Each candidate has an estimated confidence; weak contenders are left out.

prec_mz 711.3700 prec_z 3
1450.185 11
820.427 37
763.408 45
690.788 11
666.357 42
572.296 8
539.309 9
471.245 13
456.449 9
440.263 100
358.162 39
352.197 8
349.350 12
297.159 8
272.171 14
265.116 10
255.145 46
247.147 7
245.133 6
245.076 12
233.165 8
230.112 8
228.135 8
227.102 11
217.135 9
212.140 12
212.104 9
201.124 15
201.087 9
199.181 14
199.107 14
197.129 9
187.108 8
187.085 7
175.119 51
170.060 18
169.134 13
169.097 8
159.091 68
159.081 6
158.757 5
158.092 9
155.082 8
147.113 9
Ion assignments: 175.119 y1 +R, 272.171 y2 +P, 440.263 y4 +PA, 666.357 y6 +PE, 763.408 y7 +P, 820.427 y8 +G, 471.245 b4, 158.092 y1-NH3, 255.145 y2-NH3, 199.181 a2, 155.082 int(GP), 169.097 int(PA), 199.107 int(PE-CO), 201.087 int(AE), 212.104 int(SAA-H2O), 227.102 int(PE), 230.112 int(SAA), 245.076 int(DE), 358.162 int(LDE), 159.091 imm(W)
Assignment: LLDELLAESAAWGPPEPAPR
Reliability: 90%
Modified residues: none; Elemental formula: C97H150N24O30; Calculated mass: 2131.0950 Da; Mass error: -3.2 ppm; Backbone bonds with an ion: 7 of 19; From protein: Cystin-1 (CYS1, Q717R9); Protein positions: 73-92; Neutral mass: 2131.088 Da

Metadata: The sample derives from Homo sapiens. Experimental condition: material: urinary exosomes. The sample was digested using trypsin. Precursors were fragmented using HCD.